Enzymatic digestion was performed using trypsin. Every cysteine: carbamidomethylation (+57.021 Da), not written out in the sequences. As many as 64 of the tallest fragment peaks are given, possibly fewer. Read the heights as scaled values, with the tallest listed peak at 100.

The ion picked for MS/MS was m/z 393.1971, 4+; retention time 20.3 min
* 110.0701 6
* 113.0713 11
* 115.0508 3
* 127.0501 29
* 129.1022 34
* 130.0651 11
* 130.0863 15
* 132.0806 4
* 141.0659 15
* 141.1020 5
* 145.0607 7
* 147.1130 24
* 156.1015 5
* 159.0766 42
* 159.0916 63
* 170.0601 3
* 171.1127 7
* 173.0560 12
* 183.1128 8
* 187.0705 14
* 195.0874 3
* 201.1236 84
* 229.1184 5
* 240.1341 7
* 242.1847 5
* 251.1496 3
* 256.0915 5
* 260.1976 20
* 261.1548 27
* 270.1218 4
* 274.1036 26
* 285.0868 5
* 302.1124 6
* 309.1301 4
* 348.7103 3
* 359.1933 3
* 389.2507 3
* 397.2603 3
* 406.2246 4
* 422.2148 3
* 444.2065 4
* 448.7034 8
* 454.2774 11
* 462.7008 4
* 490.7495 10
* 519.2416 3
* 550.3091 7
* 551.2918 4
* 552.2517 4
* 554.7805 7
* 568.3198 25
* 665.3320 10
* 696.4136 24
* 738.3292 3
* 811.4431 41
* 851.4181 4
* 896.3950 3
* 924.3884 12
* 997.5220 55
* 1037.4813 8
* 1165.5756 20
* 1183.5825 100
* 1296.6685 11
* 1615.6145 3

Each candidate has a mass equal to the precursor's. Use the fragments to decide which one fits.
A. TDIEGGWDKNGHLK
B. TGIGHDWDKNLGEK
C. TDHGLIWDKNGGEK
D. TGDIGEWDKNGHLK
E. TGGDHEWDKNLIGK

TGDIGEWDKNGHLK, candidate D. Matched b and y ions by option: 10 for A, 2 for B, 1 for C, 15 for D and 2 for E.

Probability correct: 0.99
Annotated peaks:
| m/z | ion |
|---|---|
| 147.1130 | y1 |
| 260.1976 | y2 |
| 397.2603 | y3 |
| 454.2774 | y4 |
| 568.3198 | y5 |
| 696.4136 | y6 |
| 348.7103 | y6(2+) |
| 811.4431 | y7 |
| 406.2246 | y7(2+) |
| 997.5220 | y8 |
| 1183.5825 | y10 |
| 1296.6685 | y11 |
| 159.0766 | b2 |
| 274.1036 | b3 |
| 444.2065 | b5 |
| 129.1022 | y1-18 |
| 130.0863 | y1-17 |
| 242.1847 | y2-18 |
| 551.2918 | y5-17 |
| 490.7495 | y8-17(2+) |
| 554.7805 | y9-18(2+) |
| 1165.5756 | y10-18 |
| 141.0659 | b2-18 |
| 256.0915 | b3-18 |
| 145.0607 | internal GD-28 |
| 171.1127 | internal IG |
| 173.0560 | internal GD |
| 187.0705 | internal GE |
| 195.0874 | internal GH |
| 201.1236 | internal DI-28 |
| 229.1184 | internal DI |
| 251.1496 | internal HL |
| 302.1124 | internal WD |
| 309.1301 | internal NGH |
| 422.2148 | internal NGHL |
| 110.0701 | H immonium |
| 159.0916 | W immonium |